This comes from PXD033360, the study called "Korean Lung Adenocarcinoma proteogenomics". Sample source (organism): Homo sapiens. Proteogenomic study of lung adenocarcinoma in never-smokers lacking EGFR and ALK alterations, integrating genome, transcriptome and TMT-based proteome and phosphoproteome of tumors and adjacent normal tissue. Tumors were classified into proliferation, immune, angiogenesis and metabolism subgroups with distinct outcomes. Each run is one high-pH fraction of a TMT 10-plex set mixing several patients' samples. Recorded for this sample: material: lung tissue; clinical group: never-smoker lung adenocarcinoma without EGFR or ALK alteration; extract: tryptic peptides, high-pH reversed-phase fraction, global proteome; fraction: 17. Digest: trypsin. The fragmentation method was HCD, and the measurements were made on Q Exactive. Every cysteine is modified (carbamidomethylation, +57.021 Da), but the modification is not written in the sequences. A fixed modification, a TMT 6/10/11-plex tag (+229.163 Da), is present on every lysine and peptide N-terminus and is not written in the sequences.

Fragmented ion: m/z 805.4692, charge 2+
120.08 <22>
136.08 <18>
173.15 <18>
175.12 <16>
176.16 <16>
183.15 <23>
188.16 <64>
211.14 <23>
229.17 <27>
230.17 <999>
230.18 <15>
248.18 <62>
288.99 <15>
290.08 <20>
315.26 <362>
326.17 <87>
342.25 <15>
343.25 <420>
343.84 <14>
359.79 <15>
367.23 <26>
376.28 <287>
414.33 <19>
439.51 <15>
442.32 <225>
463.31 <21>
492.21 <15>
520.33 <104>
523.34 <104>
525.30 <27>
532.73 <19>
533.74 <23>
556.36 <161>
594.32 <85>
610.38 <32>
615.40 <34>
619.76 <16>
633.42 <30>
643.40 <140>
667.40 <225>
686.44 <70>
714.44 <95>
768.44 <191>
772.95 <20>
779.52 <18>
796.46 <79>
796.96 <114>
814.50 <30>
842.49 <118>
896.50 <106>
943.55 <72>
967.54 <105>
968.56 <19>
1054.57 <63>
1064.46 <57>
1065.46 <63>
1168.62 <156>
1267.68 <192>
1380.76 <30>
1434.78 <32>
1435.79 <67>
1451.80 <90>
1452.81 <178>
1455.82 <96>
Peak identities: y(1) = 376.28, y(2) = 523.34, y(3) = 610.38, y(4) = 667.40, y(5) = 768.44, y(6) = 896.50, y(7) = 967.54, y(8) = 1054.57, y(9) = 1168.62, y(10) = 1267.68, b(1) = 343.25, b(2) = 442.32, b(3) = 556.36, b(4) = 643.40, b(5) = 714.44, b(6) = 842.49, b(7) = 943.55, a(1) = 315.26, a(2) = 414.33, a(4) = 615.40, a(5) = 686.44, a(6) = 814.50, precursor-H2O 2+ = 796.46, precursor-NH3 2+ = 796.96, Imm-F = 120.08, tag ion = 230.17
Hits:
1) IVNSAQTGSFK (secure)
Monoisotopic mass: 1608.9241 Da
Precursor mass error: -0.2 ppm
Intensity explained: 75%
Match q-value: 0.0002
Taxon: Homo sapiens
Observed mass: 1608.924 Da